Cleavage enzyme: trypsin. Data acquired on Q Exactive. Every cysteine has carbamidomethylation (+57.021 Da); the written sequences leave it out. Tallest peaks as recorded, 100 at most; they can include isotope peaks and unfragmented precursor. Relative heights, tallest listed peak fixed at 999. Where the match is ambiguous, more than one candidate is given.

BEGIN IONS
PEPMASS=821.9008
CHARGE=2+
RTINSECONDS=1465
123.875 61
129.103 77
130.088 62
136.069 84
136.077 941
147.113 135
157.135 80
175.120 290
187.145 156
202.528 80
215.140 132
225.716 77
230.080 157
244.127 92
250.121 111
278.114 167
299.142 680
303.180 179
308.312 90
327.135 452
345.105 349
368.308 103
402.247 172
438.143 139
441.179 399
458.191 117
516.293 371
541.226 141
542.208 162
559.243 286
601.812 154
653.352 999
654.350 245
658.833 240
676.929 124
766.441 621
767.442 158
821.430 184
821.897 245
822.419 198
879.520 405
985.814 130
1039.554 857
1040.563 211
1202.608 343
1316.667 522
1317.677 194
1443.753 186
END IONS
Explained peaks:
  136.077 imm(Y)
  175.120 y1
  250.121 YN-CO internal
  278.114 YN internal
  299.142 a2
  303.180 y2
  327.135 b2
  402.247 y3
  438.143 NYC internal
  441.179 b3
  516.293 y4
  601.812 y9++
  653.352 y5
  654.350 y5 isotope
  658.833 y10++
  766.441 y6
  767.442 y6 isotope
  821.897 precursor++
  879.520 y7
  1039.554 y8
  1040.563 y8 isotope
  1202.608 y9
  1316.667 y10
  1317.677 y10 isotope
Best candidate: YYNYCLIHNVQR (99%)
PTMs: only the fixed ones
Formula: C74H107N21O20S
Calculated mass: 1641.7722 Da
Share of listed intensity explained: 74%
Cleavages seen: 10 of 11
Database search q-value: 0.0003
Observed mass: 1641.787 Da